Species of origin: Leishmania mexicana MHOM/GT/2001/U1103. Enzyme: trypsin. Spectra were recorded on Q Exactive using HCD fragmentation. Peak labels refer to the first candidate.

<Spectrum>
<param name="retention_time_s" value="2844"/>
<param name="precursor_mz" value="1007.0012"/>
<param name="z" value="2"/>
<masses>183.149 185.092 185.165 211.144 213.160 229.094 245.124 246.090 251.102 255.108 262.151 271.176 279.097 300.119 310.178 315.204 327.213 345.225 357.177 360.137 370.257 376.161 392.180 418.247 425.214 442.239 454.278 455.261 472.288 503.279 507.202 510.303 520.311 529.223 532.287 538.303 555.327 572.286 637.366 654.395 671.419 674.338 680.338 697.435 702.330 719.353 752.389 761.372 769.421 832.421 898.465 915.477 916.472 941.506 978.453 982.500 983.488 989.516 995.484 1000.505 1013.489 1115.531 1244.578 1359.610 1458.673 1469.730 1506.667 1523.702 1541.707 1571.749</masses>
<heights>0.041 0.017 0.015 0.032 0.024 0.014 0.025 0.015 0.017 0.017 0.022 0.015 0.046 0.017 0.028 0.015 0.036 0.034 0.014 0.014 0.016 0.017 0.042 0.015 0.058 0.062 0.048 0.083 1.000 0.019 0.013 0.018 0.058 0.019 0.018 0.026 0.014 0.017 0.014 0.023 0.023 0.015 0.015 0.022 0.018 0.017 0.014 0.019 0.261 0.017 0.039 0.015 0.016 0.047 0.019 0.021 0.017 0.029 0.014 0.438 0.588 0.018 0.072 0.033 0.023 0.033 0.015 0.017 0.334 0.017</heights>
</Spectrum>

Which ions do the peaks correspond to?
ion	m/z
y2	262.151
y4	472.288
y6	674.338
y7	761.372
y8	832.421
y10	1000.505
y11	1115.531
y12	1244.578
y13	1359.610
y14	1458.673
y15	1571.749
b3	327.213
b4	442.239
b5	555.327
b6	654.395
b7	769.421
b8	898.465
b9	1013.489
b15	1541.707
y2-NH3	245.124
y4-H2O	454.278
y4-NH3	455.261
y10-H2O	982.500
y10-NH3	983.488
b4-NH3	425.214
b5-NH3	538.303
b6-NH3	637.366
b7-NH3	752.389
b9-H2O	995.484
b15-H2O	1523.702
internal PL-CO	183.149
internal IV-CO	185.165
internal PL	211.144
internal IV	213.160
internal SDP	300.119
internal PAASSD	529.223

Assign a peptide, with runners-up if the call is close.
GIRDIVDEDPAASSDPLSR (99%)

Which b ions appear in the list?
b3, b4, b5, b6, b7, b8, b9 and b15.

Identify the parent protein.
Uncharacterized protein (LMXM_31_0350, E9B2F6), residues 185 to 203.

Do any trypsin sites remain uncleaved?
Missed cleavages: 1; C-terminal to R3.